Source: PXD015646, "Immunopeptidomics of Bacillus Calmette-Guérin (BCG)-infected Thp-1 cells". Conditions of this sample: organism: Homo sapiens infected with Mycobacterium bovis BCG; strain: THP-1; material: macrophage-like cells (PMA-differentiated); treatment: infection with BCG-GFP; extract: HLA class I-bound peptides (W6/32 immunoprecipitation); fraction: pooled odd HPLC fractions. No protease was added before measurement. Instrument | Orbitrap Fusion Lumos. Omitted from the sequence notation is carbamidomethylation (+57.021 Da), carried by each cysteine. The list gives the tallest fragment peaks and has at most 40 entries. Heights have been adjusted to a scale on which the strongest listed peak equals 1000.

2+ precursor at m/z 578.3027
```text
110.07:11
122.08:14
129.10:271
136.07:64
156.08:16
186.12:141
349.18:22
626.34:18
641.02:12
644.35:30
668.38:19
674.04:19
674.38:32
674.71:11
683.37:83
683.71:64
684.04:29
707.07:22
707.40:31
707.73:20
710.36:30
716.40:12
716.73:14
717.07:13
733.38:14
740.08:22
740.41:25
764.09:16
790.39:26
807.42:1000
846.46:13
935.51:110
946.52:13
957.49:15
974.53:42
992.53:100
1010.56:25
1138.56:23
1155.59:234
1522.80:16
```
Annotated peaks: 807.42 [y6]; 1155.59 [precursor]; 186.12 [internal GK]; 935.51 [y7]; 992.53 [y8]; 136.07 [immonium Y]; 974.53 [b8]; 710.36 [y5]; 790.39 [y6-NH3]; 349.18 [b3]; 626.34 [internal PMRIQ]; 957.49 [b8-NH3]; 733.38 [b6]; 846.46 [b7]
Plausible peptides:
1. YGKPMRIQY (confidence 99%)
Elemental formula: C53H82N14O13S | Intensity explained: 68% | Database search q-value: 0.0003 | Protein: U2 small nuclear ribonucleoprotein B'' (SNRPB2, P08579) | Precursor neutral mass: 1154.591 Da